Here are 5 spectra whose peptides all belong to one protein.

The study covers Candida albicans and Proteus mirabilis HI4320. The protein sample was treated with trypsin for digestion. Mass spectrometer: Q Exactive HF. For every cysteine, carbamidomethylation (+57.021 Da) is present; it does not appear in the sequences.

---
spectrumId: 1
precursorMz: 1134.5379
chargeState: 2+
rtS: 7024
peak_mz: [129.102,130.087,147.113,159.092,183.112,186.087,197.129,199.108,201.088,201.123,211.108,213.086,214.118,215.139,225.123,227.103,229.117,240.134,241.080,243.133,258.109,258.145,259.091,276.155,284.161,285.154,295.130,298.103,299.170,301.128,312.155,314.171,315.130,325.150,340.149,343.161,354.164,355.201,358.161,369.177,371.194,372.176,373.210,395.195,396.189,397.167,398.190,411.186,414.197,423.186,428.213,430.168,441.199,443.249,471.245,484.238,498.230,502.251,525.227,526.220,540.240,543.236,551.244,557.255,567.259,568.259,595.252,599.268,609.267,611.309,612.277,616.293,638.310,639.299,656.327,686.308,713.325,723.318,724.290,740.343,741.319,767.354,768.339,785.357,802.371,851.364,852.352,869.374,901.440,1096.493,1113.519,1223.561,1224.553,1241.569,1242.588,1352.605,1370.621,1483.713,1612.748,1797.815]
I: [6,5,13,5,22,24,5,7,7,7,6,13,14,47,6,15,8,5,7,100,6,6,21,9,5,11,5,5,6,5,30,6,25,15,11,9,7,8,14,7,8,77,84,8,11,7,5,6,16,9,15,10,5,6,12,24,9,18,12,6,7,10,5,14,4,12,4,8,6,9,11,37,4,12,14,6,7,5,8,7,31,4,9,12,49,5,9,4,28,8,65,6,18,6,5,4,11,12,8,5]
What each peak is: 147.113: y1, 276.155: y2, 373.210: y3, 502.251: y4, 616.293: y5, 802.371: y6, 901.440: y7, 1113.519: y9, 1241.569: y10, 1370.621: y11, 1483.713: y12, 1612.748: y13, 1797.815: y15, 243.133: b2, 372.176: b3, 471.245: b4, 656.327: b6, 129.102: y1-H2O, 130.087: y1-NH3, 258.145: y2-H2O, 355.201: y3-H2O, 484.238: y4-H2O, 599.268: y5-NH3, 1096.493: y9-NH3, 1223.561: y10-H2O, 1224.553: y10-NH3, 1352.605: y11-H2O, 225.123: b2-H2O, 354.164: b3-H2O, 568.259: b5-NH3, 638.310: b6-H2O, 639.299: b6-NH3, 767.354: b7-H2O, 768.339: b7-NH3, 215.139: a2, 443.249: a4, 186.087: internal-NA, 199.108: internal-EP-CO, 201.088: internal-AE, 201.123: internal-EV-CO, 211.108: internal-EV-H2O, 213.086: internal-PD, 214.118: internal-VN, 227.103: internal-EP, 229.117: internal-EV, 241.080: internal-EE-H2O, 258.109: internal-EQ, 259.091: internal-EE, 285.154: internal-VNA, 301.128: internal-WN, 312.155: internal-PDV, 314.171: internal-AEL, 315.130: internal-NAE, 325.150: internal-EVN-H2O, 340.149: internal-EEV-H2O, 343.161: internal-EVN, 358.161: internal-EEV, 371.194: internal-LEQ, 414.197: internal-EVNA, 428.213: internal-NAEL, 430.168: internal-WNE, 498.230: internal-PDVW, 612.277: internal-PDVWN, 741.319: internal-PDVWNE, 159.092: imm W
First choice: LEEVNAELEQPDVWNEPEK, almost certain, 99%

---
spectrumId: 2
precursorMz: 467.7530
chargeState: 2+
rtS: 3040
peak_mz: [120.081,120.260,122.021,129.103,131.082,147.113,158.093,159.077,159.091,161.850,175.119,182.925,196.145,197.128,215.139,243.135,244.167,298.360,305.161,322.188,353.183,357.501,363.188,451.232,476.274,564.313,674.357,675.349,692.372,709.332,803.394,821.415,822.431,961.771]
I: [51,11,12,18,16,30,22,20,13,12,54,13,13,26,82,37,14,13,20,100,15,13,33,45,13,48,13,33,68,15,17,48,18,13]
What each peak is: 175.119: y1, 322.188: y2, 451.232: y3, 564.313: y4, 692.372: y5, 821.415: y6, 243.135: b2, 158.093: y1-NH3, 305.161: y2-NH3, 674.357: y5-H2O, 675.349: y5-NH3, 353.183: b3-H2O, 215.139: a2, 120.081: imm F
First choice: LEQLEFR, almost certain, 99%

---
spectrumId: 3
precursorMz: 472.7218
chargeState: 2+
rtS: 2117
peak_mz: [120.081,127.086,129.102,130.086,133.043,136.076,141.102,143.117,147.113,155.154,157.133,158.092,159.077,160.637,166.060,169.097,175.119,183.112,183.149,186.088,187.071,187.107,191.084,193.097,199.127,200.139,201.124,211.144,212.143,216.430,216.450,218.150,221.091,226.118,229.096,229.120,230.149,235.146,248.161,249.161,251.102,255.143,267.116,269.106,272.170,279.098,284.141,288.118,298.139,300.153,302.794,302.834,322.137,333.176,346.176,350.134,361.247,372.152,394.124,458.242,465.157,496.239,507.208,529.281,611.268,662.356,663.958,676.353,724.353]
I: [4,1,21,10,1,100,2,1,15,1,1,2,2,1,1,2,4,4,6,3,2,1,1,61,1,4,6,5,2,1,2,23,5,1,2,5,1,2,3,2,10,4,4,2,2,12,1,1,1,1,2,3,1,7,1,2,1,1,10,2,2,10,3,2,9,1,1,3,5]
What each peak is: 147.113: y1, 218.150: y2, 333.176: y3, 496.239: y4, 611.268: y5, 724.353: y6, 221.091: b2, 129.102: y1-H2O, 130.086: y1-NH3, 200.139: y2-H2O, 201.124: y2-NH3, 193.097: a2, 159.077: internal-DA-CO, 187.071: internal-DA, 229.120: internal-LD, 251.102: internal-DY-CO, 279.098: internal-DY, 350.134: internal-YDA, 394.124: internal-DYD, 507.208: internal-LDYD, 136.076: imm Y
First choice: GYLDYDAK, almost certain, 99%

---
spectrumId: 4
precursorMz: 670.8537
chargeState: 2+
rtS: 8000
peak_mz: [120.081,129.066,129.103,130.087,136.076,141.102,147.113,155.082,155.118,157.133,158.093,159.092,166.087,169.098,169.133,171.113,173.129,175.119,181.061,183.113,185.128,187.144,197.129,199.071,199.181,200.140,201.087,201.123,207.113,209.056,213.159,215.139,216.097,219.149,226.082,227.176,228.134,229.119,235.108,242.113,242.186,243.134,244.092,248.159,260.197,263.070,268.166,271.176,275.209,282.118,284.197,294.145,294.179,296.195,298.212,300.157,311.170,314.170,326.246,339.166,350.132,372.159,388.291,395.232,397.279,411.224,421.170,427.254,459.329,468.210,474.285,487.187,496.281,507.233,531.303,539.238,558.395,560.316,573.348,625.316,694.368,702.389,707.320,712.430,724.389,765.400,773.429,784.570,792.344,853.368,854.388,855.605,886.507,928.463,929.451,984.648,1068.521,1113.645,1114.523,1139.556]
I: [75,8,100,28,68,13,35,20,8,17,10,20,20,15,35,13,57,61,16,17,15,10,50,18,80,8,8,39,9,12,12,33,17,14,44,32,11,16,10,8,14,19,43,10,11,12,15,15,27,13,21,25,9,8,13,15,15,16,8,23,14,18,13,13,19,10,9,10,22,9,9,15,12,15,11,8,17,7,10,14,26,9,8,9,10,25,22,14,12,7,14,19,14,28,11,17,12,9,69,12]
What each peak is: 175.119: y1, 474.285: y3, 531.303: y4, 694.368: y5, 765.400: y6, 928.463: y7, 1114.523: y9, 227.176: b2, 284.197: b3, 158.093: y1-NH3, 271.176: y2-NH3, 395.232: b4-H2O, 199.181: a2, 300.157: internal-IGE, 350.132: internal-GEY, 421.170: internal-GEYA, 136.076: imm Y, 159.092: imm W
First choice: IIGEYAYGWLR, almost certain, 99%

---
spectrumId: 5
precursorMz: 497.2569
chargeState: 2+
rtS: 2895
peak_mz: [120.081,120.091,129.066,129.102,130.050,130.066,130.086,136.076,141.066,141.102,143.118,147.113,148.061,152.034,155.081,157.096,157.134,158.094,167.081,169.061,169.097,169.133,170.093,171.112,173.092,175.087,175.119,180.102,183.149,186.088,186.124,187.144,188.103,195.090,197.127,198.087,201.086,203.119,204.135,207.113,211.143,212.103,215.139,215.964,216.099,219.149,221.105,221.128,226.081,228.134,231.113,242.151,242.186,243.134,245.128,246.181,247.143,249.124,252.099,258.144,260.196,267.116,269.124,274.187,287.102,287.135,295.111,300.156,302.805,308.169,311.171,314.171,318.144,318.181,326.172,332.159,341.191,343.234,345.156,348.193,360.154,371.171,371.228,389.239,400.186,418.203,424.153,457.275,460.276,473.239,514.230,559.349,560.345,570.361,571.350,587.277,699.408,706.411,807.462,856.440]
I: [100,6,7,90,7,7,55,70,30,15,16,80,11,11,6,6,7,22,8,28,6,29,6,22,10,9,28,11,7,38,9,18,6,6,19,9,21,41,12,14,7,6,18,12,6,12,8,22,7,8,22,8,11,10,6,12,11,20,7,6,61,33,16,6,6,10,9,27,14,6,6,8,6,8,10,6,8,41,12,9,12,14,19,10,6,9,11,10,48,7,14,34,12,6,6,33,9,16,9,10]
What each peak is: 147.113: y1, 246.181: y2, 343.234: y3, 457.275: y4, 570.361: y5, 699.408: y6, 295.111: b2, 424.153: b3, 129.102: y1-H2O, 130.086: y1-NH3, 231.113: b2-CH4SO, 360.154: b3-CH4SO, 473.239: b4-CH4SO, 267.116: a2, 311.171: internal-NPV, 120.081: imm F
First choice: M(ox)FEINPVK, almost certain, 99%
Probably mixed in: ANTFVAELK (2+), giving 186.088: b2, 260.196: y2, 287.135: b3, 389.239: y3, 460.276: y4, 559.349: y5, 706.411: y6, 807.462: y7

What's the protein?
Peptide chain release factor 2 (prfB, B4F0M7, Proteus mirabilis).

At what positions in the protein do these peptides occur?
MFEINPVK (1-8), GYLDYDAK (23-30), LEEVNAELEQPDVWNEPEK (34-52), LEQLEFR (110-116), IIGEYAYGWLR (183-193).

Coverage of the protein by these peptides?
The protein has 365 residues and they cover 53 of them (15%).